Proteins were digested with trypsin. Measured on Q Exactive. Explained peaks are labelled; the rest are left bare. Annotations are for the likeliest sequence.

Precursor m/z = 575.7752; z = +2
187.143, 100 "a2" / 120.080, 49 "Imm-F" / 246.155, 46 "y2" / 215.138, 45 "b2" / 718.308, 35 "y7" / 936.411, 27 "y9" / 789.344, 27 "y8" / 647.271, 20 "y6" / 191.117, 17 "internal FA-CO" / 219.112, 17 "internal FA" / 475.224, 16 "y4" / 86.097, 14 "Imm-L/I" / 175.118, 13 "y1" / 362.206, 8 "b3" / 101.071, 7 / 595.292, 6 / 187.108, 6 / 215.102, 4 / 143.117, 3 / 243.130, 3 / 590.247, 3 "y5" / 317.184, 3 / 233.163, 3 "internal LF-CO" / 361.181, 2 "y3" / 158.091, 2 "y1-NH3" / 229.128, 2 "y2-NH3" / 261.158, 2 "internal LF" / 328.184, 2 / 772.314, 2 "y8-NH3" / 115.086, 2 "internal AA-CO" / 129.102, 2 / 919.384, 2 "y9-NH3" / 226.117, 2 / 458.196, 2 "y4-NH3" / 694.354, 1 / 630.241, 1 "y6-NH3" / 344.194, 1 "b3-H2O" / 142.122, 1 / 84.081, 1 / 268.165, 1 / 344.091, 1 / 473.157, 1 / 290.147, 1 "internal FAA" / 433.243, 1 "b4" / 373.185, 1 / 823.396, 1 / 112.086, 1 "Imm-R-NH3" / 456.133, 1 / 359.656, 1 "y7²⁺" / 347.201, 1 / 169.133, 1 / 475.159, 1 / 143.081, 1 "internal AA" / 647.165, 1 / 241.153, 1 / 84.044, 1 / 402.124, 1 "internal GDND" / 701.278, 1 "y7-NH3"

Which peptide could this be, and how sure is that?
TLFAAGDNDAR (high)